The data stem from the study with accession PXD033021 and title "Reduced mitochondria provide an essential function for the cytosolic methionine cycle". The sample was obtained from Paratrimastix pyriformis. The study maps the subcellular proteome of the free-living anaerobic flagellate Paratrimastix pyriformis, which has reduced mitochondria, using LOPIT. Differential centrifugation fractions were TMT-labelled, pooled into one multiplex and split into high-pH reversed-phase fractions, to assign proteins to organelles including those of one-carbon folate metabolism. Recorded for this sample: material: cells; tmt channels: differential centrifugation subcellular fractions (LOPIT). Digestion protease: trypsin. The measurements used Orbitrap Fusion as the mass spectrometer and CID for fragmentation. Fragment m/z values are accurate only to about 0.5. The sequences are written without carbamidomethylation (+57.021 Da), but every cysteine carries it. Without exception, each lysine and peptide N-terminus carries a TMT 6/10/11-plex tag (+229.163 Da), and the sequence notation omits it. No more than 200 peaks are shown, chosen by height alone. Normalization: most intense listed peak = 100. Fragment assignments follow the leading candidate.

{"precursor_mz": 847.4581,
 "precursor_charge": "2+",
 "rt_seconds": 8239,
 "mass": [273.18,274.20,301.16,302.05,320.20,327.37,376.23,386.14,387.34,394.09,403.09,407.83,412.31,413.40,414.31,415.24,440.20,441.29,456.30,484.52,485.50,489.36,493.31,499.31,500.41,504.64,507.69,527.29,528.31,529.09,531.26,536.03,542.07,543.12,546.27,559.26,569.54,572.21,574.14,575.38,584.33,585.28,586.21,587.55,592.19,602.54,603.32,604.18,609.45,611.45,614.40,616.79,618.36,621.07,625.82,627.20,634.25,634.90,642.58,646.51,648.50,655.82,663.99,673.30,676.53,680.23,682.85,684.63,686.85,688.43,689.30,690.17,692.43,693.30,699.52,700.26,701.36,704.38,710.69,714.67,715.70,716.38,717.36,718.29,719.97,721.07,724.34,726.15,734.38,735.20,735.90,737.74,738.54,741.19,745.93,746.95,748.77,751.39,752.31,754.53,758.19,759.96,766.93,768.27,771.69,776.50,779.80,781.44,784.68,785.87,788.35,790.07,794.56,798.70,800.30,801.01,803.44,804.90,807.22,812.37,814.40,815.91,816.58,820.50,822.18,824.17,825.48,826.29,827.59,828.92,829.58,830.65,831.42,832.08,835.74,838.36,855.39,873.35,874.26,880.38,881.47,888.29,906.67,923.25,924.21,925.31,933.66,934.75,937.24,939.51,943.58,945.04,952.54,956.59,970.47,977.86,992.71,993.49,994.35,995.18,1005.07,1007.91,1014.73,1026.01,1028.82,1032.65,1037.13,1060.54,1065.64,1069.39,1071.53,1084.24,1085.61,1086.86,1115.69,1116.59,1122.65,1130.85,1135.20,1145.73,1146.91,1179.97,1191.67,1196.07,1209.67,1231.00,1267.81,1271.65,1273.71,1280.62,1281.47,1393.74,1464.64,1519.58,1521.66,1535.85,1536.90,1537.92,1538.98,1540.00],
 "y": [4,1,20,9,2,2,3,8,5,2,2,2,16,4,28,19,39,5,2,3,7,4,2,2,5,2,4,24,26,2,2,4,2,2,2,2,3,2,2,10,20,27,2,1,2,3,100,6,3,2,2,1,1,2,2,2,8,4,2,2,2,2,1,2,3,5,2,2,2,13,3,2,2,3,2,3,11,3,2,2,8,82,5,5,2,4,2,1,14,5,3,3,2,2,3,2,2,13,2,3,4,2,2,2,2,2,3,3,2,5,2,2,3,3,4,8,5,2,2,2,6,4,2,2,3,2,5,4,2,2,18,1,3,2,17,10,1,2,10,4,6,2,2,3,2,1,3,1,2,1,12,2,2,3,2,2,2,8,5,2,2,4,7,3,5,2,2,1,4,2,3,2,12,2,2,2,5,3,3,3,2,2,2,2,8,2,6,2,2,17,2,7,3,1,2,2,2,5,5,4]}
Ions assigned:
a1 273.18
b1 301.16
b2 414.31
y4 609.45
y12-H2O²⁺ 688.43
b5 701.36
y6-NH3 734.38
y6-NH3+i 735.20
y6 751.39
y6+i 752.31
b6 814.40
precursor-H2O²⁺ 838.36
y7 880.38
b7 943.58
y8 993.49
y8+i 994.35
b9 1085.61
y9 1122.65
y10 1209.67
b10 1271.65
y11 1280.62
y11+i 1281.47
y12 1393.74
Proposed sequence: AIASELEAAWFTR [secure]
Modifications: only the fixed ones
Calculated mass: 1692.9038 Da
Error: -1.3 ppm
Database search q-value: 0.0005
Neutral mass: 1692.902 Da